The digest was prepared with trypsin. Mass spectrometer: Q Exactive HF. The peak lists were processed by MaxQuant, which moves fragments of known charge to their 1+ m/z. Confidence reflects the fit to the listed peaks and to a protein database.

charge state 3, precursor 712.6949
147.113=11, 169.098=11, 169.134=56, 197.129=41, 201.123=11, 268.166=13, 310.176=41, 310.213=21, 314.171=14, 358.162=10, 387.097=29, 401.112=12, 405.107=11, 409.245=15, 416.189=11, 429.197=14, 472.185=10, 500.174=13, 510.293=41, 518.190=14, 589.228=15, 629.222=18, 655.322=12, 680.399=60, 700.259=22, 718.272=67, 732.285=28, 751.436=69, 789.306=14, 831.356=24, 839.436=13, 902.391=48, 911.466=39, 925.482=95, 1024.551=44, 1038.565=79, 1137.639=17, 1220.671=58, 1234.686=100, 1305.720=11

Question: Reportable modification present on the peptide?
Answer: Yes. Mods: carbamidomethylation on C2 and propionamide on C12.

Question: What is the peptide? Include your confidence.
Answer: EC[Carbamidomethyl]DLEAIAPVLC[Propionamide]AGITVYK, strong, 90%

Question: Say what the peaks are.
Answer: {"147.11": "y1", "310.18": "y2", "409.25": "y3", "510.29": "y4", "680.40": "y6", "751.44": "y7", "925.48": "y8", "1038.57": "y9", "1137.64": "y10", "1234.69": "y11", "1305.72": "y12", "405.11": "b3", "518.19": "b4", "718.27": "b6", "831.36": "b7", "902.39": "b8", "387.10": "b3-18", "629.22": "b5-18", "700.26": "b6-18", "169.10": "internal-AP", "169.13": "internal-PV-28", "197.13": "internal-PV", "201.12": "internal-TV", "268.17": "internal-APV", "310.21": "internal-PVL", "314.17": "internal-LEA", "358.16": "internal-DLE", "429.20": "internal-DLEA"}